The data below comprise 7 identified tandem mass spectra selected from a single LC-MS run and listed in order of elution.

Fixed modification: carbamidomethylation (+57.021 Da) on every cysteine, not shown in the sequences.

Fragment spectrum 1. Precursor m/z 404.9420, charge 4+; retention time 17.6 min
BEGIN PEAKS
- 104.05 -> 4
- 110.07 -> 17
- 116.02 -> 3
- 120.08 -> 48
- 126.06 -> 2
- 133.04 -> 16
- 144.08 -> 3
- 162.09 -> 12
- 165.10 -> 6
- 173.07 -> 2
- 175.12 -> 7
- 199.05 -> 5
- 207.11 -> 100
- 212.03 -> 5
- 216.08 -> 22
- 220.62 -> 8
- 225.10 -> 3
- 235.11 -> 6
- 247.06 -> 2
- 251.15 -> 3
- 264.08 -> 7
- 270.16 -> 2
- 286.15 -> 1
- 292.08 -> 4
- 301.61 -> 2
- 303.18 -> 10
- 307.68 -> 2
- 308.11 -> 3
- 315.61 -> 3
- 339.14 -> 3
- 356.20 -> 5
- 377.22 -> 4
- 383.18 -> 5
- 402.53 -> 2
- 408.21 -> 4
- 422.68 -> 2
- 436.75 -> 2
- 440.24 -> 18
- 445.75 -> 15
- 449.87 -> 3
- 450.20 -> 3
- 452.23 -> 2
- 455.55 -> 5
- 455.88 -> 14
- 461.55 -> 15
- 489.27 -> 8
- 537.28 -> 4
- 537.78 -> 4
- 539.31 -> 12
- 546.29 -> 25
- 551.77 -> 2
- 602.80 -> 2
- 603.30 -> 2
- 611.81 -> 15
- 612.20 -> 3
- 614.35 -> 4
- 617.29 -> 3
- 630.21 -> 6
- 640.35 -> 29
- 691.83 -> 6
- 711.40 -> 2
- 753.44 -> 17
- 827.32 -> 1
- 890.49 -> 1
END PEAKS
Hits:
1. SFCMNSHLTVHQR - secure, 99%
Fragment annotation:
104.05 → immonium M
110.07 → immonium H
120.08 → immonium F
133.04 → immonium C(cam)
175.12 → y1
207.11 → a2
220.62 → y3++
225.10 → int SH
235.11 → b2
251.15 → int HL
264.08 → int CM-CO
270.16 → y4++
286.15 → y2-NH3
292.08 → int CM
303.18 → y2
308.11 → int FC
339.14 → int NSH
377.22 → y6++
383.18 → y12++++
408.21 → y10+++
436.75 → y7-H2O++
440.24 → y3
445.75 → y7++
452.23 → int NSHL
461.55 → y11+++
489.27 → y8++
537.28 → y9-H2O++
537.78 → y9-NH3++
539.31 → y4
546.29 → y9++
602.80 → y10-H2O++
603.30 → y10-NH3++
611.81 → y10++
640.35 → y5
691.83 → y11++
753.44 → y6
890.49 → y7

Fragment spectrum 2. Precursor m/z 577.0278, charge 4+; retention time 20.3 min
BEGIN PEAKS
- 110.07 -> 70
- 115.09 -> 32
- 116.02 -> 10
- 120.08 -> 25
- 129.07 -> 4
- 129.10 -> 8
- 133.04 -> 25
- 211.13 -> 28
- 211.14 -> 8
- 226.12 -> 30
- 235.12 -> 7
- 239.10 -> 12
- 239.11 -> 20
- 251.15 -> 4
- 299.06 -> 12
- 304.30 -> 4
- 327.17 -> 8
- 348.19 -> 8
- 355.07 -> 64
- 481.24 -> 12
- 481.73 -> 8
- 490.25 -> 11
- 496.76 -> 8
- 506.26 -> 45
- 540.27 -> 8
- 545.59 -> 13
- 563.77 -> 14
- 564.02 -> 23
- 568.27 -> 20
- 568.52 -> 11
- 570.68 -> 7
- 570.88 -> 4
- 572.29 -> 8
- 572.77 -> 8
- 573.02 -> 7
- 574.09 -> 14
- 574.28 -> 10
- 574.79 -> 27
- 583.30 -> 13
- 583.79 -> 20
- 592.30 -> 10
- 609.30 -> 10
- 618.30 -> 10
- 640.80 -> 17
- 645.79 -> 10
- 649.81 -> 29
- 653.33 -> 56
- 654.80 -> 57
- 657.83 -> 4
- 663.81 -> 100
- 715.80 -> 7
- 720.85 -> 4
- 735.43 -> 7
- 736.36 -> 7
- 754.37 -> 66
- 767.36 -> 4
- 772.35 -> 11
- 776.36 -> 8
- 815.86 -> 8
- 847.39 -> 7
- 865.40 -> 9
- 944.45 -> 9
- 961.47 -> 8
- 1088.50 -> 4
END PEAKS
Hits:
1. HTGIGRIPCSSCPQTFGTNSK - secure, 99%
Fragment annotation:
110.07 → immonium H
120.08 → immonium F
129.10 → y1-H2O
133.04 → immonium C(cam)
226.12 → int PQ
239.11 → b2
327.17 → y6++
348.19 → y3
481.24 → y9-H2O++
481.73 → y9-NH3++
490.25 → y9++
496.76 → b9++
506.26 → y5
540.27 → b10++
572.77 → precursor-NH3++++
573.02 → precursor-NH3++++ iso1
574.79 → b11-H2O++
583.79 → b11++
653.33 → y6
654.80 → b12-H2O++
663.81 → b12++
735.43 → b7
736.36 → y7-H2O
754.37 → y7
767.36 → b14-H2O++
776.36 → b14++
865.40 → y8-NH3
961.47 → y9-H2O

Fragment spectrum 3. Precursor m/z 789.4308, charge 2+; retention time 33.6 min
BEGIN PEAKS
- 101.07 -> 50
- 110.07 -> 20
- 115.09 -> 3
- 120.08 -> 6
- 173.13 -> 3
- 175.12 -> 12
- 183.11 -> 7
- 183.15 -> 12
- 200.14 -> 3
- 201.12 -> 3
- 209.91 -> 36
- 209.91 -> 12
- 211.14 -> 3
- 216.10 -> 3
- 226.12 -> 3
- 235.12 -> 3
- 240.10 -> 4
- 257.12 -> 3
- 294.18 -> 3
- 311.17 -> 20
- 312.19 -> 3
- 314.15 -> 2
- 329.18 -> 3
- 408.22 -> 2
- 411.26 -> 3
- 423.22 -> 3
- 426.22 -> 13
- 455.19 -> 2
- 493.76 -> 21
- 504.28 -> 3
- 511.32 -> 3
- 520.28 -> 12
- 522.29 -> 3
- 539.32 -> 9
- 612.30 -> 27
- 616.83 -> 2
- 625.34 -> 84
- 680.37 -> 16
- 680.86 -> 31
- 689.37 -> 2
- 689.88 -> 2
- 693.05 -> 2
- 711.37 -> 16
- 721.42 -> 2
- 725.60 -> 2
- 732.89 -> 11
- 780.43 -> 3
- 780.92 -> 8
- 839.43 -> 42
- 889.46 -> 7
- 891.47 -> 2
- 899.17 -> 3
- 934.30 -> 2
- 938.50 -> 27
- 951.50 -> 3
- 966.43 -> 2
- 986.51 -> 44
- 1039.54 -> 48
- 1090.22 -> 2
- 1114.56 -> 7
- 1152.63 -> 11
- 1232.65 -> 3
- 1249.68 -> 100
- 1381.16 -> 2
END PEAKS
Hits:
1. LSQPITVQVWNHR - secure, 99%
Fragment annotation:
101.07 → immonium Q
110.07 → immonium H
173.13 → a2
175.12 → y1
183.11 → b2-H2O
183.15 → int PI-CO
201.12 → b2
211.14 → int PI
216.10 → int SQ
226.12 → int QP
294.18 → int PIT-H2O
311.17 → b3-H2O
312.19 → int PIT
329.18 → b3
408.22 → b4-H2O
411.26 → int PITV
426.22 → y3
511.32 → a5
520.28 → y8++
522.29 → b5-NH3
539.32 → b5
612.30 → y4
616.83 → y10-NH3++
625.34 → y10++
680.37 → y11-H2O++
680.86 → y11-NH3++
689.37 → y11++
689.88 → y11++ iso1
711.37 → y5
721.42 → b7-H2O
732.89 → y12++
780.43 → precursor-H2O++
780.92 → precursor-NH3++
839.43 → y6
938.50 → y7
1039.54 → y8
1232.65 → y10-NH3
1249.68 → y10

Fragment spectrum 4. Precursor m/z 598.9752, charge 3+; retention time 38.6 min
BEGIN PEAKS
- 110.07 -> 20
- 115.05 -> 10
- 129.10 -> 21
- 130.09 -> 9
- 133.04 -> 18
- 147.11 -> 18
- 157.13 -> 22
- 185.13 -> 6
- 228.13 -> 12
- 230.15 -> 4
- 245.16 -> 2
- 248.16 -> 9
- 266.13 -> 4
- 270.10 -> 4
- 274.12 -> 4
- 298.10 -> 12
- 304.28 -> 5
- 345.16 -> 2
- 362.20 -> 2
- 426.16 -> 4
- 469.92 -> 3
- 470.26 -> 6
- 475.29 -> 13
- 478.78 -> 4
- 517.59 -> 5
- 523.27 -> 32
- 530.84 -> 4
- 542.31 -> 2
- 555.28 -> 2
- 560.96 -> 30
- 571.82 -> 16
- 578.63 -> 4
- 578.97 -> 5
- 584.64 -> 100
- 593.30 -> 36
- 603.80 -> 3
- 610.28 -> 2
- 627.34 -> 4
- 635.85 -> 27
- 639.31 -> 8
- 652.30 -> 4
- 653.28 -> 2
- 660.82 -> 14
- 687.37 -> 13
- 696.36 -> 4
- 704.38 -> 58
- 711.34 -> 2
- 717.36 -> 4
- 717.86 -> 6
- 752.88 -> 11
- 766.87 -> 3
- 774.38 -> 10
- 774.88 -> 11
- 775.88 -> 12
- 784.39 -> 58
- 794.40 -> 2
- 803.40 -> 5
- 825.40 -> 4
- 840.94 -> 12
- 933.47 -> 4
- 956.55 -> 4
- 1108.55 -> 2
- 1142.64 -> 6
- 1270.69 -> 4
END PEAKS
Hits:
1. [Carbamyl]-ALCHQWLRPDLNTK - secure, 99%
Fragment annotation:
110.07 → immonium H
115.05 → b1
129.10 → y1-H2O
130.09 → y1-NH3
133.04 → immonium C(cam)
147.11 → y1
228.13 → b2
230.15 → y2-H2O
248.16 → y2
266.13 → int HQ
270.10 → int CH-CO
274.12 → int LC
298.10 → int CH
362.20 → y3
426.16 → int CHQ
469.92 → y11+++
475.29 → y4
478.78 → y8++
523.27 → y12+++
560.96 → y13+++
571.82 → y9++
593.30 → precursor-NH3+++
627.34 → y10-NH3++
635.85 → y10++
652.30 → b10-NH3++
653.28 → b5
660.82 → b10++
687.37 → y6
704.38 → y11++
717.36 → b11++
717.86 → b11++ iso1
774.38 → b12++
774.88 → b12++ iso1
775.88 → y12-NH3++
784.39 → y12++
840.94 → y13++
956.55 → y8
1108.55 → b8
1142.64 → y9
1270.69 → y10

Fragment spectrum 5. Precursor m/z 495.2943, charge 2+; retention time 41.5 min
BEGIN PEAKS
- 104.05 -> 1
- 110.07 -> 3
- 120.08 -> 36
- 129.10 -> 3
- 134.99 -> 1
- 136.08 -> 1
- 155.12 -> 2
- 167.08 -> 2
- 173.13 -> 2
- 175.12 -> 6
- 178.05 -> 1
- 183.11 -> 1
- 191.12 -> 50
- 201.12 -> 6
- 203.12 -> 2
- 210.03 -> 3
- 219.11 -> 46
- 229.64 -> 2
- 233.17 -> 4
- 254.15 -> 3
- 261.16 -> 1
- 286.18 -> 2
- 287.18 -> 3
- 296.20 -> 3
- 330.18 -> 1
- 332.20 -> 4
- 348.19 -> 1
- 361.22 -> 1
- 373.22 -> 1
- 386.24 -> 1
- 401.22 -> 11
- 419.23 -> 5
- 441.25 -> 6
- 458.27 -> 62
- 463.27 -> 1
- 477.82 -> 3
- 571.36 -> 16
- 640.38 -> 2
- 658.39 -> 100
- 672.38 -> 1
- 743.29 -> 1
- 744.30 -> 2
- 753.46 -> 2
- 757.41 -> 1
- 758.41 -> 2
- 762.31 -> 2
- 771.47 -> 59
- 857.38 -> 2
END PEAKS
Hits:
1. AFISLPSVR - secure, 99%
Fragment annotation:
120.08 → immonium F
173.13 → int IS-CO
175.12 → y1
183.11 → int IS-H2O
191.12 → a2
201.12 → int IS
219.11 → b2
229.64 → y4++
233.17 → int FI-CO
261.16 → int FI
286.18 → y5++
330.18 → int FIS-H2O
332.20 → b3
348.19 → int FIS
361.22 → y3
386.24 → y7++
401.22 → b4-H2O
419.23 → b4
441.25 → y4-NH3
458.27 → y4
571.36 → y5
640.38 → y6-H2O
658.39 → y6
753.46 → y7-H2O
771.47 → y7

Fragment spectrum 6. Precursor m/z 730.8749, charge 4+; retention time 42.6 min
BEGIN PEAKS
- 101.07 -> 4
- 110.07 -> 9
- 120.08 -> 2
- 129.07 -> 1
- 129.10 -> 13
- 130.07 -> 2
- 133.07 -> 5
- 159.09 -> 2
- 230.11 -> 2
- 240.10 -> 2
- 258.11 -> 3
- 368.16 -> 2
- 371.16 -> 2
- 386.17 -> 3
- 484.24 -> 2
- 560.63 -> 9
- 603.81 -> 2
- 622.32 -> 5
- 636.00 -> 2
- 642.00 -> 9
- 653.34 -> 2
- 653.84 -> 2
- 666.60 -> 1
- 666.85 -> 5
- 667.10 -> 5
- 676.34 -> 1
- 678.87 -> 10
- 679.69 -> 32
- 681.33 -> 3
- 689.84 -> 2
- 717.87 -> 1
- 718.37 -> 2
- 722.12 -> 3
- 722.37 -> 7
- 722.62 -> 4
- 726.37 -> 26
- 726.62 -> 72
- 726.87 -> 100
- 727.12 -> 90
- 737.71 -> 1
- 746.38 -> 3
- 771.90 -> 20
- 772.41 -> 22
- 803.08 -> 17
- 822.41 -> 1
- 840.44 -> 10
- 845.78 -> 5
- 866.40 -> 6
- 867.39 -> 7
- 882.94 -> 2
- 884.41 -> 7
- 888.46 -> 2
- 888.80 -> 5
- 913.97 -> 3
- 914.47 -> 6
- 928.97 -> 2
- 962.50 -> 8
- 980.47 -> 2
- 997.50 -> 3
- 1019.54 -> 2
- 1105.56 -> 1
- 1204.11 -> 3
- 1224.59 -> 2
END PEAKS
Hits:
1. QEGAKPTGDLPFHWICQPYIRPGPR - probable, 90%
Fragment annotation:
101.07 → a1
110.07 → immonium H
120.08 → immonium F
129.07 → int GA
159.09 → immonium W
230.11 → a2
240.10 → b2-H2O
258.11 → b2
368.16 → b4-H2O
371.16 → int PTGD
386.17 → b4
484.24 → int PTGDL
560.63 → y13+++
622.32 → y10++
642.00 → y15+++
666.60 → y23++++
678.87 → y11++
679.69 → y16+++
681.33 → b13-NH3++
689.84 → b13++
726.37 → precursor-H2O++++
726.62 → precursor-NH3++++
726.87 → precursor-NH3++++ iso1
727.12 → precursor-NH3++++ iso2
771.90 → y12++
772.41 → y12++ iso1
803.08 → y20+++
840.44 → y13++
845.78 → y21+++
866.40 → b9-H2O
867.39 → b9-NH3
884.41 → b9
888.46 → y23+++
888.80 → y23+++ iso1
913.97 → y14++
914.47 → y14++ iso1
962.50 → y15++
980.47 → b10-NH3
997.50 → b10
1204.11 → y20++
1224.59 → b12-NH3

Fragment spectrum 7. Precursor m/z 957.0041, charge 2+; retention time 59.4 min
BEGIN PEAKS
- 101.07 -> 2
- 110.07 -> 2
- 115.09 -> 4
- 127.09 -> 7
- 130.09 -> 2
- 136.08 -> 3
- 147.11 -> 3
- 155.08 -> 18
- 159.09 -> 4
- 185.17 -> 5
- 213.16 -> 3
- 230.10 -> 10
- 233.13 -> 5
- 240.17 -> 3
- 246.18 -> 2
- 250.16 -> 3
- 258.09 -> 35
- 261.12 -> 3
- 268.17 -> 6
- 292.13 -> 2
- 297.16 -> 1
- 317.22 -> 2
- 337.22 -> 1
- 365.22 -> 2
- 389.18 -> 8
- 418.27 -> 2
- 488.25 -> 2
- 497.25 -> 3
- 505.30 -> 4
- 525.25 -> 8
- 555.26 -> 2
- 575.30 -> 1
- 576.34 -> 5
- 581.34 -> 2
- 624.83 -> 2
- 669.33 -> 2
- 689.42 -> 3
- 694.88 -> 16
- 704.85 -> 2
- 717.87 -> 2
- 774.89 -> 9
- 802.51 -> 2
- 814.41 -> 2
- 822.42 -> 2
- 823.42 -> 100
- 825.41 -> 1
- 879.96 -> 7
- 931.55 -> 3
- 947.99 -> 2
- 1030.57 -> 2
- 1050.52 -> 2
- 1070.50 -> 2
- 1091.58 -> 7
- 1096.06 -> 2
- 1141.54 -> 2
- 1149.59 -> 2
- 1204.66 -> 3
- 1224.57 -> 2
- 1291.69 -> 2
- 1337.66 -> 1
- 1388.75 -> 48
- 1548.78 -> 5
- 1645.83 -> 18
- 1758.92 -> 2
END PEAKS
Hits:
1. GPLPCPSLCELLASTAVK - secure, 99%
Fragment annotation:
127.09 → a2
130.09 → y1-NH3
147.11 → y1
155.08 → b2
230.10 → int PC-CO
240.17 → a3
246.18 → y2
250.16 → b3-H2O
258.09 → int PC
268.17 → b3
317.22 → y3
337.22 → a4
365.22 → b4
418.27 → y4
497.25 → a5
505.30 → y5
525.25 → b5
555.26 → int PCPSL
576.34 → y6
689.42 → y7
694.88 → y13++
774.89 → y14++
802.51 → y8
814.41 → y15-H2O++
822.42 → b8
823.42 → y15++
879.96 → y16++
931.55 → y9
947.99 → precursor-H2O++
1091.58 → y10
1204.66 → y11
1224.57 → b11
1291.69 → y12
1337.66 → b12
1388.75 → y13
1548.78 → y14
1645.83 → y15
1758.92 → y16

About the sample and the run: organism=Homo sapiens. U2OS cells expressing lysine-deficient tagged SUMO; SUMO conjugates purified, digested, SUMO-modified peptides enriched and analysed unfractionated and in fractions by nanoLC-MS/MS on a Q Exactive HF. Experimental condition: strain: U2OS; material: cells; method: Q Exactive HF; fraction: F6. Proteins were subjected to digestion with trypsin. For these spectra the fragmentation method was HCD.